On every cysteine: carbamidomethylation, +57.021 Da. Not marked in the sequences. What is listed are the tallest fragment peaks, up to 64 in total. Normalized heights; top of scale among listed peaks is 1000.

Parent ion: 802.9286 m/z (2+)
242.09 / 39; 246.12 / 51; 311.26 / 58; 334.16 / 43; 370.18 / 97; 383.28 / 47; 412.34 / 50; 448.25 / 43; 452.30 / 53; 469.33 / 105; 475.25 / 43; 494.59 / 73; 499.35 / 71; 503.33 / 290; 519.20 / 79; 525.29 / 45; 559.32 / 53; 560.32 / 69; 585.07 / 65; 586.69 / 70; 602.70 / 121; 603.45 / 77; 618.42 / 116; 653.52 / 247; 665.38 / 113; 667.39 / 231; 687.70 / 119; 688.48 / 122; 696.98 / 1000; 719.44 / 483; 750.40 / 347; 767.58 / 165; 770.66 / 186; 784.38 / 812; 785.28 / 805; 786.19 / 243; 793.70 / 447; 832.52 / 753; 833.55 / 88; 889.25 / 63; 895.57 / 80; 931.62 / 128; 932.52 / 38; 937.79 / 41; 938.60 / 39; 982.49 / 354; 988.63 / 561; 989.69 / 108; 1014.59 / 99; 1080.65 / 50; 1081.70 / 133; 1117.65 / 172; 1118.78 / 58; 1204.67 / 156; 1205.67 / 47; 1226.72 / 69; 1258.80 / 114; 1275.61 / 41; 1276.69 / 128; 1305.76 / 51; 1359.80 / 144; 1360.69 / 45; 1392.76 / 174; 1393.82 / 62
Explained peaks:
246.12	y2
383.28	b4-H2O
503.33	y4
559.32	y10++
618.42	y5
653.52	y12++
696.98	y13++
719.44	y6
793.70	precursor-H2O++
832.52	y7
833.55	y7 M+1
931.62	y8
932.52	y8 M+1
988.63	y9
989.69	y9 M+1
1117.65	y10
1118.78	y10 M+1
1204.67	y11
1205.67	y11 M+1
1305.76	y12
1359.80	b13
1360.69	b13 M+1
1392.76	y13
1393.82	y13 M+1
Top hit: LVSTSEGVITDKEAR - 99%
Modified residues: none
Chemical formula: C67H117N19O26
Explained intensity: 49%
Protein match: Small ribosomal subunit protein uS8 (rpsH, A6QJ78)
Precursor neutral mass: 1603.843 Da
Termini: one end was not made by the enzyme
Order not shown by the fragments: L1-V2, K12-E13, A14-R15

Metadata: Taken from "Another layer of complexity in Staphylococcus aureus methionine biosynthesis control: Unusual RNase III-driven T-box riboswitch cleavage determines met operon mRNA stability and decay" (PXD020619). The sample material stems from Staphylococcus aureus subsp. aureus str. Newman. Recorded for this sample: strain: Newman; material: cells; medium: chemically defined medium without methionine; treatment: methionine addition after methionine deprivation; dose: 10 mM methionine. Proteolysis: trypsin. The fragment scans are low resolution (about ±0.5 m/z).